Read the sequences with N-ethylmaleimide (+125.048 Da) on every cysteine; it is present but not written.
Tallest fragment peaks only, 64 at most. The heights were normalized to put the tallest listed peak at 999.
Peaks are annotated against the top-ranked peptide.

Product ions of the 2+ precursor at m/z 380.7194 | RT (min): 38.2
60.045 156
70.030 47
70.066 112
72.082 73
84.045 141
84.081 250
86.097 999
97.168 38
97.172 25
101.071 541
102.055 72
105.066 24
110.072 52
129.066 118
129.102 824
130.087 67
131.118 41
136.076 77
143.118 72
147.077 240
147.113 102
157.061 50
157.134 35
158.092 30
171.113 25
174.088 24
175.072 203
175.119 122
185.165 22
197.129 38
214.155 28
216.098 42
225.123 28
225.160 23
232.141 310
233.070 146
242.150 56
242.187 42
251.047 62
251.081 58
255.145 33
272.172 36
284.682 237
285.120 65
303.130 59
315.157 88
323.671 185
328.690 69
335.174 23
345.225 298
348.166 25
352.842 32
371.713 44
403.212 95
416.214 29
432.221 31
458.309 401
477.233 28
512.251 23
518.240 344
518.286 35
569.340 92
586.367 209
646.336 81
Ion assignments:
a1 60.045
immonium Q-NH3 84.045
immonium L/I 86.097
immonium Q 101.071
IG-CO internal 143.118
a2 147.077
b2-H2O 157.061
y1-NH3 158.092
IG internal 171.113
b2 175.072
y1 175.119
QL-CO internal 214.155
SQ internal 216.098
y2 232.141
QL internal 242.150
b3-H2O 285.120
b3 303.130
y6-NH3++ 328.690
y3 345.225
p-H2O++ 371.713
b4 416.214
y4 458.309
y5-NH3 569.340
y5 586.367
Putative peptide: SSQLIGR 99%
Modified residues: none
Monoisotopic mass: 759.4239 Da
Mass error: +0.5 ppm
Matched intensity: 54%
Bonds covered: 5 of 6
Measured neutral mass: 759.424 Da
Residues the ladder does not order: none

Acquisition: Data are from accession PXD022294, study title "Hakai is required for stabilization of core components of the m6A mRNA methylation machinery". Species of origin: Drosophila melanogaster. The sample: strain: S2R+; material: cells; genotype: control knockdown (lacZ dsRNA). Enzyme: trypsin. Note that the data were acquired on Q Exactive Plus with HCD fragmentation.